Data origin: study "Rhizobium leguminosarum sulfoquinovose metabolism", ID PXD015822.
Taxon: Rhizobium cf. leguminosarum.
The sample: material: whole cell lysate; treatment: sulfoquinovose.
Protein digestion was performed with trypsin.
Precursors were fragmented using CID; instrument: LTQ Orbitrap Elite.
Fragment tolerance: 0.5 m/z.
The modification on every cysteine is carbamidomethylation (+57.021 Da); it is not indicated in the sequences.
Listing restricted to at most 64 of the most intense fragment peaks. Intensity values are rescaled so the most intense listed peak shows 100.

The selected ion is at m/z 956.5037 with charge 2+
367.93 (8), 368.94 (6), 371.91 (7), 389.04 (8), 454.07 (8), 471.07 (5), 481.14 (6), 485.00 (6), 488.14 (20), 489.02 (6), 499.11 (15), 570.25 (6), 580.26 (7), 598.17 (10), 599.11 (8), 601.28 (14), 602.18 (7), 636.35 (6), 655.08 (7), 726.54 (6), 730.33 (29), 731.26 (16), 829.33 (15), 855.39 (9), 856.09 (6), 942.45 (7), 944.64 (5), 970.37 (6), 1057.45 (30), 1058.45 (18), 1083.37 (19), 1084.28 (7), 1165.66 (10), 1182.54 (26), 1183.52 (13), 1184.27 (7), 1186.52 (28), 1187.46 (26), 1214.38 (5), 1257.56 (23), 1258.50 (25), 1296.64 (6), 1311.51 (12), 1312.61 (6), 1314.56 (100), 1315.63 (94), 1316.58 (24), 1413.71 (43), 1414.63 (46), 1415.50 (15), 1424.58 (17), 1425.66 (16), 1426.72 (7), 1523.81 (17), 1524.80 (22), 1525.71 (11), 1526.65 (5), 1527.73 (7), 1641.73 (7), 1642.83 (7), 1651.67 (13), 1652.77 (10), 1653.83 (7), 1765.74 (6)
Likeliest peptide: AAGADIVGAEDLVEIVQGGK (prob. 0.99)
Elemental formula: C82H138N22O30 | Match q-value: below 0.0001 | Observed mass: 1910.993 Da
Identified fragments: b5-18 (367.93) | y4 (389.04) | b6-18 (481.14) | y5 (488.14) | y5+i (489.02) | b6 (499.11) | a7 (570.25) | b7-18 (580.26) | b7 (598.17) | y6 (601.28) | y6+i (602.18) | y7 (730.33) | y7+i (731.26) | y8 (829.33) | b10 (855.39) | y9 (942.45) | b11 (970.37) | y10 (1057.45) | y10+i (1058.45) | b12 (1083.37) | b12+i (1084.28) | b13 (1182.54) | b13+i (1183.52) | y11 (1186.52) | y11+i (1187.46) | y12 (1257.56) | y13-18 (1296.64) | b14 (1311.51) | b14+i (1312.61) | y13 (1314.56) | y13+i (1315.63) | y14 (1413.71) | y14+i (1414.63) | b15 (1424.58) | b15+i (1425.66) | b16 (1523.81) | y16 (1641.73) | y16+i (1642.83) | b17 (1651.67) | b17+i (1652.77) | b19 (1765.74)